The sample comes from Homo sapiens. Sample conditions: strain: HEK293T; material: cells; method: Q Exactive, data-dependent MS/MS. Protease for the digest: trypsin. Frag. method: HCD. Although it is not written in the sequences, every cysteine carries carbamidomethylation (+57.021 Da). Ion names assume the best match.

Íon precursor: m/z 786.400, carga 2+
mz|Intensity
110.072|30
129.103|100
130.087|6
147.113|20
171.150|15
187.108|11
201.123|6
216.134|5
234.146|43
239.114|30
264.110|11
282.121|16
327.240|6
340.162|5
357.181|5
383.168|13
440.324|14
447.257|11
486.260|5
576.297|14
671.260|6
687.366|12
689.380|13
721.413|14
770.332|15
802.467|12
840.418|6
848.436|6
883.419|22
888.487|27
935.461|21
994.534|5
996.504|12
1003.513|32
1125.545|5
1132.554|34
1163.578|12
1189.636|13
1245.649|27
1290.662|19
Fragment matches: 110.072 (immonium H); 129.103 (y1-H2O); 130.087 (y1-NH3); 147.113 (y1); 187.108 (int. VS); 216.134 (y2-H2O); 234.146 (y2); 239.114 (int. HT); 264.110 (b2-H2O); 282.121 (b2); 357.181 (int. IEN); 383.168 (b3); 447.257 (y4); 576.297 (y5); 671.260 (b5); 689.380 (y6); 770.332 (b6); 802.467 (y7); 883.419 (b7); 996.504 (b8); 1125.545 (b9); 1189.636 (y10); 1290.662 (y11)
Possible sequences:
* [Carbamyl]-THTCQVIIENVSK (very strong)
Modified residues: carbamylation on the N-terminus | Calculated monoisotopic mass: 1570.7773 Da | Intensity explained: 64%